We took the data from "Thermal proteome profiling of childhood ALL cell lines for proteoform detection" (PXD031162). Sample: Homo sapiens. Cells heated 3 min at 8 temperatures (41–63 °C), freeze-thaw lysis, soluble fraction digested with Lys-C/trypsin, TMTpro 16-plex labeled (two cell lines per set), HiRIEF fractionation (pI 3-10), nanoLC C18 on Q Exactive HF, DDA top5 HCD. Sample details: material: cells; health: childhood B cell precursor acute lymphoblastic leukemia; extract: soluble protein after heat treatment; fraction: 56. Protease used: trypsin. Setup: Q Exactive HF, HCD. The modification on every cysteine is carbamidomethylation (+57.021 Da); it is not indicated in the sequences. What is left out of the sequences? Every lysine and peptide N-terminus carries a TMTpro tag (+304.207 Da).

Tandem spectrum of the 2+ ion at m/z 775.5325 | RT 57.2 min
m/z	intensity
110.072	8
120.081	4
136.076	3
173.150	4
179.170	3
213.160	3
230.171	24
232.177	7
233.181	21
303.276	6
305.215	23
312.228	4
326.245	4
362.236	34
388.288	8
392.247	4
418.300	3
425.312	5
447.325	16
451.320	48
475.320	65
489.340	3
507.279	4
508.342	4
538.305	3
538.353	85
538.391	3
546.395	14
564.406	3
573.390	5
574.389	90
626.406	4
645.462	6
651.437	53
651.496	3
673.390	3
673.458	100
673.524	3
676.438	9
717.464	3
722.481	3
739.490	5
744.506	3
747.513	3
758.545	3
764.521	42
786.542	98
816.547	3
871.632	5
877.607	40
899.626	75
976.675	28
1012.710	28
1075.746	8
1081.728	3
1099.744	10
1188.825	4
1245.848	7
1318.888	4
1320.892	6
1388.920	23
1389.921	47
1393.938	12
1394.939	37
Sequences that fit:
  GLVVLLISK [confident, 99%]
Mods: only the fixed ones
Monoisotopic mass: 1549.0464 Da
Precursor mass error: +2.6 ppm
Source protein: All trans-polyprenyl-diphosphate synthase PDSS2 (PDSS2, Q86YH6)
Position in protein: 113-121
Taxon: Homo sapiens
Precursor neutral mass: 1549.050 Da
Residues whose order the peaks leave open: none
Peak annotations:
ion	m/z
int LV	213.160
tag ion	305.215
int LVV	312.228
int VLL	326.245
b1	362.236
int LVVL	425.312
a2	447.325
y1	451.320
b2	475.320
y2	538.353
a3	546.395
b3	574.389
a4	645.462
y3	651.437
b4	673.458
a5	758.545
y4	764.521
b5	786.542
a6	871.632
y5	877.607
b6	899.626
y6	976.675
b7	1012.710
y7	1075.746
b8-H2O	1081.728
b8	1099.744
y8	1188.825